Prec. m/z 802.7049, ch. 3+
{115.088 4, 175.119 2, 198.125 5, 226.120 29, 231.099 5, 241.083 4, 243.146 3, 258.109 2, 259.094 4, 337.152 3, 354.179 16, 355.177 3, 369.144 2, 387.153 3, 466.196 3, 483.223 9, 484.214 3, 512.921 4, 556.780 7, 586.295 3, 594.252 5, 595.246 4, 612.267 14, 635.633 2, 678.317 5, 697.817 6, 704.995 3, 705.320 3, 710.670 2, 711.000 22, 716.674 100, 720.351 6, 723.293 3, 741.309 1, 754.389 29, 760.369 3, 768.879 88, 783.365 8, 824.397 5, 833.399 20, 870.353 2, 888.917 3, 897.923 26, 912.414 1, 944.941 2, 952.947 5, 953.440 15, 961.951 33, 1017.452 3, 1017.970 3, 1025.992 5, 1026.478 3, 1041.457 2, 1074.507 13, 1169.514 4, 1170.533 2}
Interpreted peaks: y1 175.119 | internal PQ-28 198.125 | internal PQ 226.120 | a2 231.099 | b2-18 241.083 | internal QE 258.109 | b2 259.094 | internal PQQ 354.179 | internal QEE-18 369.144 | internal QEE 387.153 | b4-18 466.196 | internal EPQQ 483.223 | y10(2+) 556.780 | y5 586.295 | b5-18 594.252 | b5 612.267 | y19(3+) 716.674 | y13(2+) 720.351 | b6-18 723.293 | b6 741.309 | y7 754.389 | y14-17(2+) 760.369 | y14(2+) 768.879 | y15-18(2+) 824.397 | y15(2+) 833.399 | b7 870.353 | y16-18(2+) 888.917 | y16(2+) 897.923 | y17-18(2+) 952.947 | y17-17(2+) 953.440 | y17(2+) 961.951 | y19(2+) 1074.507
Potential peptides:
* EEPQQEEPPTESRDPAPGQER, near certain
Modified residues: none | Elemental formula: C98H152N30O41 | Monoisotopic mass: 2405.0731 Da | Share of listed intensity explained: 83% | Cleavages seen: 10 of 20 | Protein: X antigen family member 3 (XAGE3, Q8WTP9) | Taxon: Homo sapiens | Precursor neutral mass: 2405.093 Da | Order taken from the database: P3-Q4, P9-E11, S12-D14, P15-A16, P17-E20

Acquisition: organism=Homo sapiens. Fragmentation: HCD.